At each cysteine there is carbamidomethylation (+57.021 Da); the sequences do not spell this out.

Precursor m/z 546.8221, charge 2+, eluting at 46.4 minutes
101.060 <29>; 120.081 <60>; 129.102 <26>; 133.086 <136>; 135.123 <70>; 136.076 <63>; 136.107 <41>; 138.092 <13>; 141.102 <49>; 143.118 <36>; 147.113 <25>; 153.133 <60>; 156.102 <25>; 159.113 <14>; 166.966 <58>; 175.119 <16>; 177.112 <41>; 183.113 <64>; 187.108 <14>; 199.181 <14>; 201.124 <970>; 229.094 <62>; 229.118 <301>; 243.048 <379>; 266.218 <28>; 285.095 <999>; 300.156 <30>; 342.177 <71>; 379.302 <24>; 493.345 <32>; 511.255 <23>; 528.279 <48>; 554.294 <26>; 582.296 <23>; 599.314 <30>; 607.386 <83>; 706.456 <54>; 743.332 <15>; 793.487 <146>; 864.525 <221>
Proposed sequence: DLASVNNLLK[Label:13C(6)] (very high)
Modifications: a heavy SILAC label on K10; Monoisotopic mass: 1091.6282 Da; Mass error: +1.3 ppm; Share of listed intensity explained: 50%; Backbone bonds with an ion: 8 of 9; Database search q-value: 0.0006; Taxon: Mus musculus
Marked peaks: 153.133 y1, 266.218 y2, 379.302 y3, 493.345 y4, 607.386 y5, 706.456 y6, 793.487 y7, 864.525 y8, 229.118 b2, 300.156 b3, 135.123 y1-H2O, 136.107 y1-NH3, 201.124 a2, 159.113 int(SV-CO), 187.108 int(SV), 229.094 int(NN), 342.177 int(NNL)

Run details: The sample under study is from Mus musculus. Sample conditions: material: embryonic stem cells; silac mix: Tet1 FLAG IP (light) vs empty vector IP (heavy). Proteolysis was carried out with trypsin. Instrument = LTQ Orbitrap Velos; fragmentation = HCD.